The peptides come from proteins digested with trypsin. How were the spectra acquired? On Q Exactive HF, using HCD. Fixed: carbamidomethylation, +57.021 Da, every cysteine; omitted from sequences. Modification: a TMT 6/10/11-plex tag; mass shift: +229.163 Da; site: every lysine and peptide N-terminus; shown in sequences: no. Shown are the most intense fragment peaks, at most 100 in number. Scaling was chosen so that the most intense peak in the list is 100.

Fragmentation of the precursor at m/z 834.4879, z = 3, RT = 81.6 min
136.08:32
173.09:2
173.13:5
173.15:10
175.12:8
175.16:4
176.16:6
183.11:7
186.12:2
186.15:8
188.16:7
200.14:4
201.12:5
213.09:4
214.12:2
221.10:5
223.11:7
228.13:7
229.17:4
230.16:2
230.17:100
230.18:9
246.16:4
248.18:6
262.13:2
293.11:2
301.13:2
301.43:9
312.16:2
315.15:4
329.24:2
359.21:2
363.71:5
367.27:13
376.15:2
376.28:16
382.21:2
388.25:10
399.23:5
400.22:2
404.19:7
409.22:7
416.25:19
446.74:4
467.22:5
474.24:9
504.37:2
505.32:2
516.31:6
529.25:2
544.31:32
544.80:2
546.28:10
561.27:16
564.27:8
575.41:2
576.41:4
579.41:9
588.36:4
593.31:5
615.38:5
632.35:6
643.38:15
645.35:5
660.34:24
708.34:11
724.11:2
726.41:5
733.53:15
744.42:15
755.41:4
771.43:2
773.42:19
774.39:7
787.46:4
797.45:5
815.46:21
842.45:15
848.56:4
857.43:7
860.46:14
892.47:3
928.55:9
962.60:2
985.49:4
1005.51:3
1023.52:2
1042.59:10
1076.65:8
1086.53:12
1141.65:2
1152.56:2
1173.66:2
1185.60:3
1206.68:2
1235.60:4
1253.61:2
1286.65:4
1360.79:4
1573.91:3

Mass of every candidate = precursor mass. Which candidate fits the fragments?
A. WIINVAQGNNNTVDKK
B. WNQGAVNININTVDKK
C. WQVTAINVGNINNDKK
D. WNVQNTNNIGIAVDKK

Candidate C, WQVTAINVGNINNDKK.

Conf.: very high, 99%
Fragment ions: 230.17 -> cleaved tag, 367.27 -> y2++, 376.28 -> y1+, 388.25 -> a1+, 400.22 -> int(QVTA), 416.25 -> b1+, 516.31 -> a2+, 544.31 -> b2+, 615.38 -> a3+, 643.38 -> b3+, 726.41 -> b4-H2O+, 733.53 -> y2+, 744.42 -> b4+, 787.46 -> y10++, 797.45 -> b5-H2O+, 815.46 -> b5+, 848.56 -> y3+, 928.55 -> b6+, 962.60 -> y4+, 1042.59 -> b7+, 1076.65 -> y5+, 1141.65 -> b8+, 1360.79 -> y8+, 1573.91 -> y10+